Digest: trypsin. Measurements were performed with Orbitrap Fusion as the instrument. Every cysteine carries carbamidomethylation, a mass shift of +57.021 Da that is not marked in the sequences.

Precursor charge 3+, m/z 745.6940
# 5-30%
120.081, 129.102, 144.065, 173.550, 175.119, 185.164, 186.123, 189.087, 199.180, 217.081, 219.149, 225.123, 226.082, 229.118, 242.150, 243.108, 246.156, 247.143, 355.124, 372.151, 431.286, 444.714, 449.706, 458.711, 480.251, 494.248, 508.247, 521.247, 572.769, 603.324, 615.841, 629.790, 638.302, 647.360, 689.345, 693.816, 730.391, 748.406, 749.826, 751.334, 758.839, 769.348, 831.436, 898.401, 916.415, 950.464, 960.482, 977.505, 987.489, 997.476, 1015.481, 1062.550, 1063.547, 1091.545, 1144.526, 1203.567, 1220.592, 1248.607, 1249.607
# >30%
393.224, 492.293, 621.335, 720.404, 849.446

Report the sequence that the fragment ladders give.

Since the precursor at m/z 745.6940 has charge 3+, its neutral mass is 2234.060 Da.

y ions in order from the C-terminus, measured from water plus a proton (19.018):
y1 175.119: +156.101 = R
y2 246.156: +71.037 = A
y3 393.224: +147.068 = F
y4 492.293: +99.069 = V
y5 621.335: +129.042 = E
y6 720.404: +99.069 = V
y7 849.446: +129.042 = E
y8 977.505: +128.059 = Q
y9 1091.545: +114.040 = N
y10 1220.592: +129.047 = E
End of the y ladder to MH+: 1014.48 = a stretch of undetermined residues

From a start of one proton (1.007), the b ions read from the N-terminal end:
b2 217.081: +216.074 = a gap that may be D + T, or E + S (this step gives no order)
b 769.348: +552.267 = a stretch of undetermined residues
b 916.415: +147.067 = F
b 1015.481: +99.066 = V
b 1144.526: +129.045 = E

These steps get as far as <216.074><552.267>FVENQEVEVFAR, leaving the gaps open.

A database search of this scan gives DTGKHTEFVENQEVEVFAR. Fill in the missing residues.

DT accounts for the 216.074 gap (calc. 216.075).
GKHTE accounts for the 552.267 gap (calc. 552.266).
Whole peptide: calculated 2234.060 Da, measured 2234.060.

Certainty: firm, 99%
Peaks accounted for:
| m/z | ion |
|---|---|
| 175.119 | y1 |
| 246.156 | y2 |
| 393.224 | y3 |
| 492.293 | y4 |
| 621.335 | y5 |
| 720.404 | y6 |
| 849.446 | y7 |
| 977.505 | y8 |
| 1091.545 | y9 |
| 1220.592 | y10 |
| 217.081 | b2 |
| 769.348 | b7 |
| 916.415 | b8 |
| 458.711 | b8++ |
| 1015.481 | b9 |
| 508.247 | b9++ |
| 1144.526 | b10 |
| 572.769 | b10++ |
| 629.790 | b11++ |
| 693.816 | b12++ |
| 603.324 | y5-H2O |
| 831.436 | y7-H2O |
| 960.482 | y8-NH3 |
| 480.251 | y8-H2O++ |
| 1203.567 | y10-NH3 |
| 521.247 | b5-H2O |
| 751.334 | b7-H2O |
| 898.401 | b8-H2O |
| 449.706 | b8-H2O++ |
| 997.476 | b9-H2O |
| 749.826 | b13-NH3++ |
| 189.087 | a2 |
| 987.489 | a9 |
| 186.123 | internal-GK |
| 219.149 | internal-FV-CO |
| 229.118 | internal-VE |
| 243.108 | internal-NQ |
| 247.143 | internal-FV |
| 372.151 | internal-ENQ |
| 120.081 | F immonium |